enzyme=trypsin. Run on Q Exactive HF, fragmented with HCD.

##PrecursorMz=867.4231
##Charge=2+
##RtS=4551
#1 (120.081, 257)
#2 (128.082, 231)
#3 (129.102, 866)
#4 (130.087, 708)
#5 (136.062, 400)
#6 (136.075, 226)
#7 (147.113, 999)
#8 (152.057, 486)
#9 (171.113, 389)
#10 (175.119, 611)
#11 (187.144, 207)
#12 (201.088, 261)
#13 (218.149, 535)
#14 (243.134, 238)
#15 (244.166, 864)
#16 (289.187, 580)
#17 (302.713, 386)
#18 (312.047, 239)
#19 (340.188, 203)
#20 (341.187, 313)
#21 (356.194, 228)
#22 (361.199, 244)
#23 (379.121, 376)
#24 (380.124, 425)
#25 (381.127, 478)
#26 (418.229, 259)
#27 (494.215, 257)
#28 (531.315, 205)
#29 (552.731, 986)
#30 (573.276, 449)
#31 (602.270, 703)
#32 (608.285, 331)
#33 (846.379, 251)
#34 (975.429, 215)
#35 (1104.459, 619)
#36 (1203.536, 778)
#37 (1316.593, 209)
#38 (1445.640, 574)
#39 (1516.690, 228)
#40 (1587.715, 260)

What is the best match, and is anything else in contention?
- FGRPDASDEEVIEAAK (almost certain)

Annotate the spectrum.
| m/z | ion |
|---|---|
| 120.081 | imm F |
| 129.102 | y1-H2O |
| 130.087 | y1-NH3 |
| 147.113 | y1 |
| 201.088 | internal EA |
| 218.149 | y2 |
| 243.134 | internal IE |
| 289.187 | y3 |
| 361.199 | b3 |
| 418.229 | y4 |
| 531.315 | y5 |
| 552.731 | b10²⁺ |
| 573.276 | b5 |
| 602.270 | b11²⁺ |
| 846.379 | b8 |
| 975.429 | b9 |
| 1104.459 | b10 |
| 1203.536 | b11 |
| 1316.593 | b12 |
| 1445.640 | b13 |
| 1516.690 | b14 |
| 1587.715 | b15 |

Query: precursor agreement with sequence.
With a calculated m/z of 867.4207, the error comes to +2.8 ppm.

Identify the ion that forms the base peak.
The ion y1 gives the peak at m/z 147.113; it corresponds to the last residue (K), charge 1+.